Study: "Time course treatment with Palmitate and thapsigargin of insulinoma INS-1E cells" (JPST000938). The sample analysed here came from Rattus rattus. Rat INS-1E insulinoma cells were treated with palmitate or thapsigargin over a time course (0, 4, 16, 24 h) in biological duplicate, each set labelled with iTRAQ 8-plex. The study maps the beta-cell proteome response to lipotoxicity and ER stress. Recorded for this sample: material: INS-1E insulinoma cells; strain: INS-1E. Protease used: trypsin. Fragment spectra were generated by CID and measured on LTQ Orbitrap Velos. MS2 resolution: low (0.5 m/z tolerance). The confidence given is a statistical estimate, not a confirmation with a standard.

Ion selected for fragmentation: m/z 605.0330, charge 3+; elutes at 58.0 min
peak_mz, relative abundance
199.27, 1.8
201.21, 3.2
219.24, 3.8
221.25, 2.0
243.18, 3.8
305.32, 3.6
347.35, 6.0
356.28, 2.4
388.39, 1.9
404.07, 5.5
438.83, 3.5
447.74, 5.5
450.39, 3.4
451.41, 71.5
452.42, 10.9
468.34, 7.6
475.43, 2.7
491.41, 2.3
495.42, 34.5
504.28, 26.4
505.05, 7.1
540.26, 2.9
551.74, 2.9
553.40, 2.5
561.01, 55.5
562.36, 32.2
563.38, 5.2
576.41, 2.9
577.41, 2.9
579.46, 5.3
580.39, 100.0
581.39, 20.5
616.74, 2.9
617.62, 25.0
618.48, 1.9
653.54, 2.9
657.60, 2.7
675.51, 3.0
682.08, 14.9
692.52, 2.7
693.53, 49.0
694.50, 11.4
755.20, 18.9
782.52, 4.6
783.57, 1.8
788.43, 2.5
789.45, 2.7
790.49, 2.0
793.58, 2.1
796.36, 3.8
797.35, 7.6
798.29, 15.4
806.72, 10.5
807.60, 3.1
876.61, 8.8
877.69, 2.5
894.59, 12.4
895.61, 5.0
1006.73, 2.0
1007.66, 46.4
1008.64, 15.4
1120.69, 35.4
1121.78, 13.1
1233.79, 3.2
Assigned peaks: y3 2+ (347.35), b5-H2O 2+ (438.83), b5 2+ (447.74), y1 (451.41), y1 isotope (452.42), b1 (468.34), b6-H2O 2+ (495.42), b6 2+ (504.28), a2 (553.40), b7 2+ (561.01), y2 (580.39), b8 2+ (617.62), y3-H2O (675.51), b9 2+ (682.08), y3 (693.53), y3 isotope (694.50), b4 (793.58), y4 (806.72), y4 isotope (807.60), b5-H2O (876.61), b5-H2O isotope (877.69), b5 (894.59), b5 isotope (895.61), b6 (1007.66), b6 isotope (1008.64), b7 (1120.69), b7 isotope (1121.78), b8 (1233.79)
Proposed sequence: [+304.2054]-YLPDTLLLEK[+304.2054] - very high, 99%
Mass error: -4.8 ppm
Matched intensity: 75%
Bonds covered: 7 of 9
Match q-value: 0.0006
Observed mass: 1812.077 Da
Stretches of unproven order: L2-D4